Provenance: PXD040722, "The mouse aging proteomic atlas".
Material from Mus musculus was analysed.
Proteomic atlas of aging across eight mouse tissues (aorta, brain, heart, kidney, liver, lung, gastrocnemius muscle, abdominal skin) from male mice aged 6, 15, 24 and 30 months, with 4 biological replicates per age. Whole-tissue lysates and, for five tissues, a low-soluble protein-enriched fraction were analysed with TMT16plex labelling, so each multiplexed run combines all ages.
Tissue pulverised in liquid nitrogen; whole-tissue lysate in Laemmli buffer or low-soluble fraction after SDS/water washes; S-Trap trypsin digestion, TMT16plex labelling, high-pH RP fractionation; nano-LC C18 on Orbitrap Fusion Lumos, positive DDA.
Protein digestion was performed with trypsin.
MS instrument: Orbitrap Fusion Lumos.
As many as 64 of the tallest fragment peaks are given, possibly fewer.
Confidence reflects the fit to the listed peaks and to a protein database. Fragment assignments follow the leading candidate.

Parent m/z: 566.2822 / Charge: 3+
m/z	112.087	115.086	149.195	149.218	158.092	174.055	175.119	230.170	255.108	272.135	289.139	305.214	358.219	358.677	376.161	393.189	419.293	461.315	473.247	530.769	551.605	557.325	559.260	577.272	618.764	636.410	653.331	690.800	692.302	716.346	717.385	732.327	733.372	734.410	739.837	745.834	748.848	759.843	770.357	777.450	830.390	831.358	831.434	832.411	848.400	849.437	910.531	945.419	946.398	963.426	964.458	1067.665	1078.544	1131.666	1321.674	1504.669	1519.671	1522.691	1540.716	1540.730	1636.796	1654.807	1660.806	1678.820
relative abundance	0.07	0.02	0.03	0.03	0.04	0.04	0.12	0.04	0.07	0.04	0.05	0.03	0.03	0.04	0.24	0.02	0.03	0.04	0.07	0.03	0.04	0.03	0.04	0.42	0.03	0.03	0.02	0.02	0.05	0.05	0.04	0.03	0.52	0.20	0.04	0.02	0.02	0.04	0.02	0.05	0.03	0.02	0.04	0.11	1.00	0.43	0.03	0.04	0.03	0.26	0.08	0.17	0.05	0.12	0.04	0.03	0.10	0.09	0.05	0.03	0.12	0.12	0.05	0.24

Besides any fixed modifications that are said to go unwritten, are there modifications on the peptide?
Modified: yes (a TMTpro tag on the N-terminus and dioxidation on W10).

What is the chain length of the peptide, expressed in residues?
The peptide has 11 residues.

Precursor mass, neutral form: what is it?
The m/z less the proton mass (1.00728), all multiplied by 3, is 1695.825 Da.

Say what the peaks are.
175.119 y(1) +R, 393.189 y(2) +W(diox), 577.272 y(4) +PS, 289.139 y(4)(2+), 733.372 y(5) +R, 848.400 y(6) +D, 963.426 y(7) +D, 618.764 y(10)(2+) +GTD, 461.315 b(1) +(tmtpro)-R, 734.410 b(4) +GTD, 849.437 b(5) +D, 964.458 b(6) +D, 158.092 y(1)-NH3, 376.161 y(2)-NH3, 559.260 y(4)-H2O, 716.346 y(5)-NH3, 358.677 y(5)-NH3(2+), 830.390 y(6)-H2O, 945.419 y(7)-H2O, 946.398 y(7)-NH3, 717.385 b(4)-NH3, 831.434 b(5)-H2O, 832.411 b(5)-NH3, 272.135 int(DR), 112.087 immonium R-NH3, 305.214 intact tag

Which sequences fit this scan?
(tmtpro)-RGTDDDRPSW(diox)R
Confidence: 90%

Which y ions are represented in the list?
y1, y2, y4, y5, y6, y7 and y10.

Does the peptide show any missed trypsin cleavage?
Missed after R1; count 1.

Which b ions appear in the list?
b1, b4, b5 and b6.

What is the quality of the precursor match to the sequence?
The theoretical m/z is 566.2823, which gives an error of -0.1 ppm.